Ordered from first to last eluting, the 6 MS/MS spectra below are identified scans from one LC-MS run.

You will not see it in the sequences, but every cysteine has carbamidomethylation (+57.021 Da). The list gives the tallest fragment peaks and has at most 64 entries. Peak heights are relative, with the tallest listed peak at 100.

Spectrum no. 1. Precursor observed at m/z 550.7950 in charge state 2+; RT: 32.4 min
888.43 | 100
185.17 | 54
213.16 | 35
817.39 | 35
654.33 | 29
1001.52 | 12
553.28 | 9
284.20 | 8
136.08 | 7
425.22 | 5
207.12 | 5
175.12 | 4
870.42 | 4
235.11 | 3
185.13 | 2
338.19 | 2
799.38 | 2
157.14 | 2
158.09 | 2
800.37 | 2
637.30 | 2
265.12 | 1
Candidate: VLAYTQSYR
Match confidence: confident
Alternatives: nothing close
Annotated peaks: 136.08 = imm. Y, 157.14 = internal LA-CO, 158.09 = y1-NH3, 175.12 = y1, 185.13 = internal LA, 185.17 = a2, 207.12 = internal AY-CO, 213.16 = b2, 235.11 = internal AY, 265.12 = internal YT, 284.20 = b3, 338.19 = y2, 425.22 = y3, 553.28 = y4, 637.30 = y5-NH3, 654.33 = y5, 799.38 = y6-H2O, 800.37 = y6-NH3, 817.39 = y6, 870.42 = y7-H2O, 888.43 = y7, 1001.52 = y8

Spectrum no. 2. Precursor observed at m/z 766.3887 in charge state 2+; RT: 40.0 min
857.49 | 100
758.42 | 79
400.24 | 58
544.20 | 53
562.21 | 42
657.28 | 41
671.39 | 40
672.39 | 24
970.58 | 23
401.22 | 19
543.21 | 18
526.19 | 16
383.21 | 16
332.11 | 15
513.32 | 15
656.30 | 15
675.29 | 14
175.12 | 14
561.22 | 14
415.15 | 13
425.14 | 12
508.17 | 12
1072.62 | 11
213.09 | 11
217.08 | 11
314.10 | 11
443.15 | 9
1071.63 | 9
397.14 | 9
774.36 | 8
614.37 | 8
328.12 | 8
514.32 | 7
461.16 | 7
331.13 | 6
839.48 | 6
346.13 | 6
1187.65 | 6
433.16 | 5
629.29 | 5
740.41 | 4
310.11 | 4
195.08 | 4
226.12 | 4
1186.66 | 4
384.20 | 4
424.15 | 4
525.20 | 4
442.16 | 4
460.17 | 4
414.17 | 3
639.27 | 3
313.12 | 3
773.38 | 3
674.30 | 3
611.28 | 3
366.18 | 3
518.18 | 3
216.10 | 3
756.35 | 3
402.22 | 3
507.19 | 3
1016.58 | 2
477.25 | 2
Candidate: (carb)-STNDTIVSGTLPQR
Match confidence: probable
Alternatives: nothing close
Annotated peaks: 175.12 = y1, 216.10 = internal TN, 217.08 = internal DT, 226.12 = internal PQ, 313.12 = internal TND-H2O, 331.13 = internal TND, 383.21 = y3-NH3, 400.24 = y3, 513.32 = y4, 614.37 = y5, 671.39 = y6, 740.41 = y7-H2O, 758.42 = y7, 839.48 = y8-H2O, 857.49 = y8, 970.58 = y9, 1071.63 = y10, 1186.66 = y11

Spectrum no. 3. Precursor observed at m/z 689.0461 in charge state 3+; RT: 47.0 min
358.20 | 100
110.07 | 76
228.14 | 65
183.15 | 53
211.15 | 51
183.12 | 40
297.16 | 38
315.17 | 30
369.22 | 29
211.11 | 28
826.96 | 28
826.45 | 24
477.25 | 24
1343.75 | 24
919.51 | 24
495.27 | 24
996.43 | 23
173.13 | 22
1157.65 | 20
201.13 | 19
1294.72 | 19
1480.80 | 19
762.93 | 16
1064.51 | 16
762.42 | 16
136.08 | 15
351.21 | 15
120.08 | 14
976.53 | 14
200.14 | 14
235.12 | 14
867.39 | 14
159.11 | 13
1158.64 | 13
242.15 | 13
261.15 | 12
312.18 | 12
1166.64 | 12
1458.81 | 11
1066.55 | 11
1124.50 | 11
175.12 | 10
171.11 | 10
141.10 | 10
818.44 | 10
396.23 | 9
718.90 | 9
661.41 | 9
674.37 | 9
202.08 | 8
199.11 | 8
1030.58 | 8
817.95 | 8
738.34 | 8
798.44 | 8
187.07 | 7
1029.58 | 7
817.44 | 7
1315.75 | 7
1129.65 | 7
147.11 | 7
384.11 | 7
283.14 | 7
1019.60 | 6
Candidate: LNSVQSSERPLFLVHPIE
Match confidence: confident
Alternatives: nothing close
Annotated peaks: 110.07 = imm. H, 120.08 = imm. F, 183.15 = internal PL-CO, 200.14 = a2, 202.08 = internal NS, 211.11 = b2-NH3, 211.15 = internal PL, 228.14 = b2, 235.12 = internal HP, 261.15 = y2, 297.16 = b3-H2O, 315.17 = b3, 358.20 = y3, 396.23 = b4-H2O, 477.25 = y4-H2O, 495.27 = y4, 718.90 = y12²⁺, 762.42 = y13²⁺, 762.93 = y13²⁺ M+1, 817.44 = y14-H2O²⁺, 817.95 = y14-NH3²⁺, 818.44 = y14-NH3²⁺ M+1, 826.45 = y14²⁺, 826.96 = y14²⁺ M+1, 919.51 = y16²⁺, 976.53 = y17²⁺

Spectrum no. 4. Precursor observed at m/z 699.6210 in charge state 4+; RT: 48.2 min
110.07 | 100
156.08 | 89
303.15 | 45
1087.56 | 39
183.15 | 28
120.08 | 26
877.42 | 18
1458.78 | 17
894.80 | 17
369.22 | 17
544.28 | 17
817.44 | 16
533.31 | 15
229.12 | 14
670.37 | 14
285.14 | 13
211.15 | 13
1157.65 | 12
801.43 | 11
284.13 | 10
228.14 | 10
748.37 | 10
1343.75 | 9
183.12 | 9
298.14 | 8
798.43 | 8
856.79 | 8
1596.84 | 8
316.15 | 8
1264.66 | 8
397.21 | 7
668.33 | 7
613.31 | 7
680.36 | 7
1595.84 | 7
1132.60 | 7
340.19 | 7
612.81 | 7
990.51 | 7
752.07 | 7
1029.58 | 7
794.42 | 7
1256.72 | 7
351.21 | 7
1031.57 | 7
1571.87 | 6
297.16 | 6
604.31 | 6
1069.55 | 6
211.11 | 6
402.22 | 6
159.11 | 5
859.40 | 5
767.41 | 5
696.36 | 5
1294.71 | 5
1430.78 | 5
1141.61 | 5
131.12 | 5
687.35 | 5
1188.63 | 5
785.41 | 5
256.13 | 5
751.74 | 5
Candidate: LN(deam)SVQSSERPLFLVHPIEGSTTVFH
Match confidence: probable
Alternatives: nothing close
Annotated peaks: 110.07 = imm. H, 120.08 = imm. F, 156.08 = y1, 183.15 = internal PL-CO, 211.11 = b2-H2O, 211.15 = internal PL, 228.14 = internal VQ, 229.12 = b2, 285.14 = y2-H2O, 298.14 = b3-H2O, 303.15 = y2, 316.15 = b3, 340.19 = internal PIE, 397.21 = b4-H2O, 402.22 = y3, 544.28 = y10²⁺, 604.31 = y5, 612.81 = y11²⁺, 613.31 = y11²⁺ M+1, 680.36 = b12²⁺, 748.37 = y7, 751.74 = y20³⁺, 752.07 = y20³⁺ M+1, 794.42 = y21³⁺, 859.40 = y8-H2O, 877.42 = y8, 894.80 = y24³⁺, 990.51 = y9, 1069.55 = y10-H2O, 1087.56 = y10, 1188.63 = b22-H2O²⁺, 1571.87 = b14

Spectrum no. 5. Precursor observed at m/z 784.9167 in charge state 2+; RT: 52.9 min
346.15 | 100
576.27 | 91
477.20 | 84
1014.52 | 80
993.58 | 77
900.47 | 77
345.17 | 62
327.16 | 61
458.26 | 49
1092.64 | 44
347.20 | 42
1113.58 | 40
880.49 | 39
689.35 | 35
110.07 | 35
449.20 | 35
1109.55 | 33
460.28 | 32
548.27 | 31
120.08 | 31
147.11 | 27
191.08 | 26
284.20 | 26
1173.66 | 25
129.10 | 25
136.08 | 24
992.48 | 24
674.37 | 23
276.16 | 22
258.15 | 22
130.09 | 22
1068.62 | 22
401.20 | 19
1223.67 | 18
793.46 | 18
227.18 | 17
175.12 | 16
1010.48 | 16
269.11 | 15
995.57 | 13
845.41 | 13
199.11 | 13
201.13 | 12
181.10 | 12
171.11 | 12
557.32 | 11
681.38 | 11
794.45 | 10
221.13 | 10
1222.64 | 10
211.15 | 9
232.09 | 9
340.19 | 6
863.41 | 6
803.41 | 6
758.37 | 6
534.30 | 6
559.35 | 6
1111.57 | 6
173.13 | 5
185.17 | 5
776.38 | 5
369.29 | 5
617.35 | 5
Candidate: (pyro)-QPHMVLSSFVLAEK
Match confidence: confident
Alternatives: nothing close
Annotated peaks: 110.07 = imm. H, 120.08 = imm. F, 129.10 = y1-H2O, 130.09 = y1-NH3, 147.11 = y1, 173.13 = internal LS-CO, 181.10 = a2, 191.08 = b2-H2O, 201.13 = internal LS, 258.15 = y2-H2O, 269.11 = internal HM, 276.16 = y2, 284.20 = internal VLA, 346.15 = b3, 347.20 = y3, 449.20 = a4, 460.28 = y4, 477.20 = b4, 548.27 = a5, 559.35 = y5, 576.27 = b5, 689.35 = b6, 758.37 = b7-H2O, 776.38 = b7, 793.46 = y7, 845.41 = b8-H2O, 863.41 = b8, 880.49 = y8, 992.48 = b9-H2O, 993.58 = y9, 1010.48 = b9, 1092.64 = y10, 1109.55 = b10, 1222.64 = b11

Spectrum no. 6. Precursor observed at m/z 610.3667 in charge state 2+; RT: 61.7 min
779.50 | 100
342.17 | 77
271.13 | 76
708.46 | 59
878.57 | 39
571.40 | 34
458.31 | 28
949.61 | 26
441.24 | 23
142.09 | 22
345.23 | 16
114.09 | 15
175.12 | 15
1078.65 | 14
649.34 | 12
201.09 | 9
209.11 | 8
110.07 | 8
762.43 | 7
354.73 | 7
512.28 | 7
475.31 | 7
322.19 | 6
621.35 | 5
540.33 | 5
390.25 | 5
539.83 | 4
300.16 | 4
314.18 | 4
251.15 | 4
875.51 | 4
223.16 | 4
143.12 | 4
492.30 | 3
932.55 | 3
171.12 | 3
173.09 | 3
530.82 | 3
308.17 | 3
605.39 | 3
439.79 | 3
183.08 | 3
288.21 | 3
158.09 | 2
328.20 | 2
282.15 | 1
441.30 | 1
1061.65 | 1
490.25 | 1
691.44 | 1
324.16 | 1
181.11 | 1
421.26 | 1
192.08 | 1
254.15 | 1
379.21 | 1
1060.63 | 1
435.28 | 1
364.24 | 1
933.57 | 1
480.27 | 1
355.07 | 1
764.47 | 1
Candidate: (ac)-VEAVAHILGIR
Match confidence: confident
Alternatives: nothing close
Annotated peaks: 110.07 = imm. H, 114.09 = a1, 142.09 = b1, 143.12 = internal AV-CO, 158.09 = y1-NH3, 171.12 = internal AV, 173.09 = internal EA-CO, 175.12 = y1, 181.11 = internal AH-CO, 183.08 = internal EA-H2O, 201.09 = internal EA, 209.11 = internal AH, 223.16 = internal HI-CO, 251.15 = internal HI, 271.13 = b2, 282.15 = internal EAV-H2O, 288.21 = y2, 300.16 = internal EAV, 308.17 = internal VAH, 314.18 = a3, 322.19 = internal AHI, 324.16 = b3-H2O, 328.20 = y3-NH3, 342.17 = b3, 345.23 = y3, 354.73 = y6²⁺, 364.24 = internal HIL, 390.25 = y7²⁺, 421.26 = internal VAHI, 435.28 = internal AHIL, 439.79 = y8²⁺, 441.24 = b4, 458.31 = y4, 475.31 = y9²⁺, 512.28 = b5, 530.82 = y10-H2O²⁺, 539.83 = y10²⁺, 571.40 = y5, 621.35 = a6, 649.34 = b6, 691.44 = y6-NH3, 708.46 = y6, 762.43 = b7, 779.50 = y7, 875.51 = b8, 878.57 = y8, 949.61 = y9, 1060.63 = y10-H2O, 1078.65 = y10

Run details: This one is from Homo sapiens. The fragments were produced by HCD.